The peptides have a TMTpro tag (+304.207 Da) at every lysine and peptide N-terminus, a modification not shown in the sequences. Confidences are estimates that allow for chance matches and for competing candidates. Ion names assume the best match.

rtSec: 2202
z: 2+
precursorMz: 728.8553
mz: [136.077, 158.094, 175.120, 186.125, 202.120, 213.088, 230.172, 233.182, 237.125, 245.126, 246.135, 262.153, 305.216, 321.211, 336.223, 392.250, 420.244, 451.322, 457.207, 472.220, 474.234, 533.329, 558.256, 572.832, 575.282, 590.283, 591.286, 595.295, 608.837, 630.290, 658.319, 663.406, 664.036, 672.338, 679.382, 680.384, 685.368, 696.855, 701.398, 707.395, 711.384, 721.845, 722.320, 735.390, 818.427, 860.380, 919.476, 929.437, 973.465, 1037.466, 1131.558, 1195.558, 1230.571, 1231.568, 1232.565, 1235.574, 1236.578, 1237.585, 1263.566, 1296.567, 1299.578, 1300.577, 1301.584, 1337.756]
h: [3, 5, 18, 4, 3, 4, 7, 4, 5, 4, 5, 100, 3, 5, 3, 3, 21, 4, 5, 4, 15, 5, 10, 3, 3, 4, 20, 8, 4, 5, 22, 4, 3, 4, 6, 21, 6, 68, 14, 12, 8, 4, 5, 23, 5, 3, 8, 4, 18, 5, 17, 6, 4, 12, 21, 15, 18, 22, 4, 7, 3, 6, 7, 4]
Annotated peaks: 175.120 y(1) +R, 262.153 y(2) +S, 474.234 y(4) +PD, 575.282 y(5) +T, 722.320 y(6) +M[+15.9949], 1037.466 y(9) +ISD, 420.244 b(1) +D, 533.329 b(2) +I, 735.390 b(4) +SD, 1195.558 b(8), 158.094 y(1)-NH3, 245.126 y(2)-NH3, 457.207 y(4)-NH3, 558.256 y(5)-NH3, 658.319 y(6)-CH4SO, 860.380 y(8)-CH4SO, 973.465 y(9)-CH4SO, 818.427 b(5)-CH4SO, 919.476 b(6)-CH4SO, 1131.558 b(8)-CH4SO, 392.250 a(1), 707.395 a(4), 696.855 parent-CH4SO^2, 305.216 tag ion
Proposed peptides:
#1 DISDM[+15.9949]TPDSR, probability 99%
Modifications: oxidation on M5 | Explained intensity: 57% | Bonds covered: 7 of 9 | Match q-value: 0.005 | Order not fixed by the main ion series: S3-D4, P7-D8

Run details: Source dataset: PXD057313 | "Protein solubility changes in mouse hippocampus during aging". Species of origin: Mus musculus. The study examines how protein solubility changes in the mouse hippocampus during aging, profiling soluble and insoluble protein fractions. Samples from different ages and fractions were labelled with 18-plex TMT, pooled, and fractionated by basic pH reverse phase chromatography, so each run holds all conditions. The sample: run type: fraction series; material: hippocampus; fraction: 10. Protease: trypsin. Acquisition details: instrument Orbitrap Exploris 480, fragmentation HCD.